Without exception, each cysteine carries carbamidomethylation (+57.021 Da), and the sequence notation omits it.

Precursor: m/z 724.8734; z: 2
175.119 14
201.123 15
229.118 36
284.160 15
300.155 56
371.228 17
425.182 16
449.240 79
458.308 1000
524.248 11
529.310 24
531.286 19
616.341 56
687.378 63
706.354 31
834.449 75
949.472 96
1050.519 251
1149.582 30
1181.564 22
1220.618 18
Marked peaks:
175.119 → y1
529.310 → y5
616.341 → y6
687.378 → y7
834.449 → y8
949.472 → y9
1050.519 → y10
1149.582 → y11
1220.618 → y12
229.118 → b2
300.155 → b3
201.123 → a2
Peptide matches:
1) LDAVTDFASGPVTR 99%
Modified residues: none
Theoretical neutral mass: 1447.7307 Da
Mass error: +1.1 ppm
Matched intensity: 38%
Bonds covered: 9 of 13
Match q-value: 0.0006
Neutral mass: 1447.732 Da
Specificity: one end was not made by the enzyme

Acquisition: The sample analysed here came from Schaalia odontolytica. The sample: material: cell wall; medium: brain heart infusion (BHI) broth; time: 24 h growth; extract: mutanolysin-released cell wall proteins. Digest: trypsin. Mass spectrometer used: Orbitrap Fusion.